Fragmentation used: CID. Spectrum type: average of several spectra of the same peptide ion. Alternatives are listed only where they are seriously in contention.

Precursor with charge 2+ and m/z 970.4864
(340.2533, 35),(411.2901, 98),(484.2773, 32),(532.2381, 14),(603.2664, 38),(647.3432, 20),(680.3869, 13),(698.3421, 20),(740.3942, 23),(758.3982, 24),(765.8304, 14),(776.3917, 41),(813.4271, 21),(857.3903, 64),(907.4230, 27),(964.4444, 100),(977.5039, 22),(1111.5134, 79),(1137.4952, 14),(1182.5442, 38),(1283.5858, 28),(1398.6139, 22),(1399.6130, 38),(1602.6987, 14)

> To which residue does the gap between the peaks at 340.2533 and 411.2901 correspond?
The difference is 71.0368, which corresponds to alanine (A), residue mass 71.0371.

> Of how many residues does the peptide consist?
The peptide is 17 residues long.

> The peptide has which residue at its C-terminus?
Lysine, i.e. K.

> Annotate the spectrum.
b3 (340.2533), b4 (411.2901), y4 (484.2773), y5 (647.3432), b7-H2O (740.3942), b7 (758.3982), y6 (776.3917), y15^2+ (857.3903), y7 (907.4230), y8 (964.4444), y9 (1111.5134), y10 (1182.5442), y11 (1283.5858), y12 (1398.6139)

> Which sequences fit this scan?
LIIAMDTAFGMEYLHSK
Confidence in the match: very high, 99%

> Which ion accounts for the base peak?
m/z 964.4444 represents y8, namely the last 8 residues (GMEYLHSK), charge 1+.

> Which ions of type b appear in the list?
b3, b4 and b7.

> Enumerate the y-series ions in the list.
y4, y5, y6, y7, y8, y9, y10, y11, y12 and y15.